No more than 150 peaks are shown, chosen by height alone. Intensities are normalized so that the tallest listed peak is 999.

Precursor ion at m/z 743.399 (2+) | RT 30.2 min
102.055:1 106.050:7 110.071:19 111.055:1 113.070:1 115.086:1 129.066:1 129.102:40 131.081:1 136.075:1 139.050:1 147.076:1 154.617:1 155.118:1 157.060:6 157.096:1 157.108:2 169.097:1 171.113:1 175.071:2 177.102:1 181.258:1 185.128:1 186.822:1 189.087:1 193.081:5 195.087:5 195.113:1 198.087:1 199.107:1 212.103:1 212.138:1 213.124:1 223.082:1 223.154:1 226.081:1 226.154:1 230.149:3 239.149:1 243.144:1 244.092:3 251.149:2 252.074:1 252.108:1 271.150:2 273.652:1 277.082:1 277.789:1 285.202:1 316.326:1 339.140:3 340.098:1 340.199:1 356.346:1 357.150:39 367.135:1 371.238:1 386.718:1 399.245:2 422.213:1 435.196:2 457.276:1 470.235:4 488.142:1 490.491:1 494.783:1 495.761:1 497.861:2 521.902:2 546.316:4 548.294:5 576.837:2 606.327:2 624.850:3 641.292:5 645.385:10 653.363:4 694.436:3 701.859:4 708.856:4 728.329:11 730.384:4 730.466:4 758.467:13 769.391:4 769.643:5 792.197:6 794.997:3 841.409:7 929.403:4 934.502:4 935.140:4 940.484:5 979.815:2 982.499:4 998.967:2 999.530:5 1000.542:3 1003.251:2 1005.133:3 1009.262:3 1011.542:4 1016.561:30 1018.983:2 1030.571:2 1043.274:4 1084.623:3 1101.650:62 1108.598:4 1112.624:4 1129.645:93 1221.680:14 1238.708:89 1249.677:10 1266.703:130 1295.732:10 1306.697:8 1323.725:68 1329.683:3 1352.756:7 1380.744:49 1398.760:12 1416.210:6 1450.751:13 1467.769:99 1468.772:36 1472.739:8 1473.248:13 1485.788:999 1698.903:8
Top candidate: RNKFVLSGNLHGGS (0.99)
Share of listed intensity explained: 81% | Cleavages seen: 12 of 13 | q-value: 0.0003 | Protein match: Carboxypeptidase D (CPD, E1BLR9) | Organism: Bos taurus | Residues whose order the peaks leave open: G8-N9
Peaks accounted for: 1485.788 is parent; 1266.703 is b11; 1129.645 is b10; 1238.708 is a11; 1323.725 is b12; 1101.650 is a10; 1380.744 is b13; 357.150 is y4; 1016.561 is b9; 110.071 is imm. H; 758.467 is b6; 728.329 is y8; 645.385 is b5; 1249.677 is b11-17; 1295.732 is a12; 1306.697 is b12-17; 106.050 is y1; 1352.756 is a13; 841.409 is y9; 999.530 is b9-17; 940.484 is y10; 641.292 is y7; 653.363 is b12-18(2+); 1112.624 is b10-17; 470.235 is y5; 546.316 is b4; 730.466 is a6; 1329.683 is y13; 339.140 is y4-18; 1000.542 is b9-17 M+1; 624.850 is b11-18(2+); 399.245 is b3; 271.150 is b2; 252.108 is int(HGG); 422.213 is int(GNLH)

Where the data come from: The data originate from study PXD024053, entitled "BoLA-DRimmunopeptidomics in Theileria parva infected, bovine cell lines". Sample organism: Bos taurus. The peptides were analyzed without enzymatic digestion.